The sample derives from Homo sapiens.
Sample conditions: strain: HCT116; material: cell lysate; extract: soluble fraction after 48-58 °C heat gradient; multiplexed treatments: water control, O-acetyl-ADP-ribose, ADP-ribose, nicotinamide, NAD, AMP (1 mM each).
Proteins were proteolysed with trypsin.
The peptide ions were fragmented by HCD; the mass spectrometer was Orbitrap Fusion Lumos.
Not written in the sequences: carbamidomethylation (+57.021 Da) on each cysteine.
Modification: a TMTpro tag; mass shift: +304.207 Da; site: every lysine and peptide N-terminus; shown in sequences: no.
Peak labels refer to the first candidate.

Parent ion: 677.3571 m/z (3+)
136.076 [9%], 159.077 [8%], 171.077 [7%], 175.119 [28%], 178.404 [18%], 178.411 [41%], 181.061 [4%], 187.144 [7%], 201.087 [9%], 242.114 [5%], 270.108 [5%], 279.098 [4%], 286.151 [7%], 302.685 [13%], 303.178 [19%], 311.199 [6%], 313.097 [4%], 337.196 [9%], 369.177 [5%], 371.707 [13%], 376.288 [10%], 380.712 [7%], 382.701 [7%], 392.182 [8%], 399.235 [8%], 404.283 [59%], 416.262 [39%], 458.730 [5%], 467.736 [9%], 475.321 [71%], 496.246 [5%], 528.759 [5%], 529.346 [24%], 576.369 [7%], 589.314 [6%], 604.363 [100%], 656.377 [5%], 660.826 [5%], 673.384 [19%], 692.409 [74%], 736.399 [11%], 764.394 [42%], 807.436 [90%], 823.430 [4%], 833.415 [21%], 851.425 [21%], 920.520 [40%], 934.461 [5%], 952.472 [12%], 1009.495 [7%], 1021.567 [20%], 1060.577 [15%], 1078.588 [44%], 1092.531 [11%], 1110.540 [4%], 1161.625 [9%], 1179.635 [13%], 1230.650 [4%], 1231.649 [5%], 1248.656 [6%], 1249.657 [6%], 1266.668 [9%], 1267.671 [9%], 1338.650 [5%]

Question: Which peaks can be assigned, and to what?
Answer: 175.119: y1+, 303.178: y2+, 416.262: y3+, 529.346: y4+, 692.409: y5+, 807.436: y6+, 920.520: y7+, 1021.567: y8+, 1078.588: y9+, 1179.635: y10+, 1266.668: y11+, 404.283: b1+, 475.321: b2+, 604.363: b3+, 764.394: b4+, 851.425: b5+, 952.472: b6+, 1009.495: b7+, 1110.540: b8+, 1338.650: b10+, 286.151: y2-NH3+, 399.235: y3-NH3+, 1060.577: y9-H2O+, 1161.625: y10-H2O+, 1248.656: y11-H2O+, 833.415: b5-H2O+, 934.461: b6-H2O+, 1092.531: b8-H2O+, 376.288: a1+, 576.369: a3+, 736.399: a4+, 823.430: a5+, 159.077: internal TG, 201.087: internal AE, 279.098: internal DY, 392.182: internal LDY, 136.076: Imm-Y, 1249.657: y11-H2O+ isotope, 1267.671: y11+ isotope

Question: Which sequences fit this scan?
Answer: VAECSTGTLDYILQR 0.99